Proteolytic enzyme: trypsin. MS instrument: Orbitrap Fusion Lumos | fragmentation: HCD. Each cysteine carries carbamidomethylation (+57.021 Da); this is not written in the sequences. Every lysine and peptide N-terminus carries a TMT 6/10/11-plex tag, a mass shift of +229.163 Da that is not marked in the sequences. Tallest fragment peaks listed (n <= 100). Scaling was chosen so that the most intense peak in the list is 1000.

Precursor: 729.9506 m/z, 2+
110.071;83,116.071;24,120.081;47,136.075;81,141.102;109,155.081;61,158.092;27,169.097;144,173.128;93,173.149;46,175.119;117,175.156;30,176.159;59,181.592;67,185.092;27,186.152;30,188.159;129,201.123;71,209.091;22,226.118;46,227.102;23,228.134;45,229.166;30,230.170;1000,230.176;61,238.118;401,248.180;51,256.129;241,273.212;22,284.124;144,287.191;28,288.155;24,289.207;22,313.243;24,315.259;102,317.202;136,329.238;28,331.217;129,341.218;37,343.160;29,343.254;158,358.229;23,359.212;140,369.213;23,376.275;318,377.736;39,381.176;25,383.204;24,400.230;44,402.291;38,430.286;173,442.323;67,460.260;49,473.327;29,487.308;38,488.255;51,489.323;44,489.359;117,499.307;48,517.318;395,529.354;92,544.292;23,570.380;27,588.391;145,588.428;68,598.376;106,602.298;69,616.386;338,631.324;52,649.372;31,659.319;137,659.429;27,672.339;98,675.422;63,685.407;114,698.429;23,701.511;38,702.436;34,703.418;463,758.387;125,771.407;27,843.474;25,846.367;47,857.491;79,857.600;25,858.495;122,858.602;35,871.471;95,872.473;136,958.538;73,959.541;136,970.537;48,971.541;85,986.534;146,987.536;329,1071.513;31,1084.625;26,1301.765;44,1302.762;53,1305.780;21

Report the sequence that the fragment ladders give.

A neutral mass of 1457.887 Da follows from the precursor at m/z 729.9506 with charge 2+.

y ladder from the C-terminus, baseline water + proton = 19.018:
y1 376.275: +357.257 = K(+229.16)
y2 489.359: +113.084 = L/I
y3 588.428: +99.069 = V
y4 701.511: +113.083 = L/I
y(n) 857.600: +156.089 = tentatively R, or G + V, order unknown
Remainder from the last y ion to MH+: 601.29 = an unresolved gap

b ions, from the N-terminus, starting at a proton (1.007):
b1 359.212: +358.205 = E with the terminal +229.16
b2 488.255: +129.043 = E
b3 602.298: +114.043 = N
b4 659.319: +57.021 = G
b5 758.387: +99.068 = V
b6 871.471: +113.084 = L/I
b7 970.537: +99.066 = V
From the last b ion to the whole peptide (MH+, less water): 470.35 = tentatively K(+229.16) + L/I, order unknown

With a calculated mass of 1457.886 Da, EENGVLVLK is the matched peptide. Note that the steps do not separate L from I.

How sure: 99%
Explained peaks:
intact tag 230.170
a1 331.217
b1 359.212
y1 376.275
a2 460.260
b2 488.255
y2 489.359
y3 588.428
b3 602.298
a4 631.324
b4 659.319
y4 701.511
b5 758.387
a6 843.474
y6 857.600
b6 871.471
b7 970.537